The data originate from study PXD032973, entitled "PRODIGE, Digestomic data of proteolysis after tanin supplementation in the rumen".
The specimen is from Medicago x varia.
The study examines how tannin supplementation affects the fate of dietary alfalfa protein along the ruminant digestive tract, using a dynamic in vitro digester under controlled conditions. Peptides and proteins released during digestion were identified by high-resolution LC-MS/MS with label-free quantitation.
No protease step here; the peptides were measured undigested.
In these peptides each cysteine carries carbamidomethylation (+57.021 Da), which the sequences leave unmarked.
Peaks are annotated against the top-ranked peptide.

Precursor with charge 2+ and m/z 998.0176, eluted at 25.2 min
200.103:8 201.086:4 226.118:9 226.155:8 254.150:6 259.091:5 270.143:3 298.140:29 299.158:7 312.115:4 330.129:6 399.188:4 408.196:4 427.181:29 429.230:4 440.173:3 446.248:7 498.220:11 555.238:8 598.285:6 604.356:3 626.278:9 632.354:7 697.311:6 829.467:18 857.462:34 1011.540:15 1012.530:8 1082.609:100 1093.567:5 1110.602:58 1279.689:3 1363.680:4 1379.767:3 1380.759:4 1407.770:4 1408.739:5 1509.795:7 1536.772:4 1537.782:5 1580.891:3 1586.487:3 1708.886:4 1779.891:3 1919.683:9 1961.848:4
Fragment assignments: 1363.680 [y15], 446.248 [b4], 632.354 [b6 +VS], 857.462 [b8 +PQ], 1011.540 [b10 +PG], 1110.602 [b11 +V], 1536.772 [b15], 429.230 [b4-NH3], 1093.567 [b11-NH3], 604.356 [a6], 829.467 [a8], 1082.609 [a11], 200.103 [AGA internal], 254.150 [PGV internal], 298.140 [PAE internal], 330.129 [AEE internal], 427.181 [PAEE internal], 498.220 [PAEEA internal], 555.238 [PAEEAG internal], 1537.782 [b15+i]
Leading candidate: AAFRVSPQPGVPAEEAGAAVA
ID confidence: strong
Next best: none
PTMs: none
Elemental formula: C88H139N25O28
Theoretical neutral mass: 1994.0221 Da
Share of listed intensity explained: 73%
Order not shown by the fragments: A1-R4, V5-S6, P7-Q8, P9-G10, P12-E15, A16-A21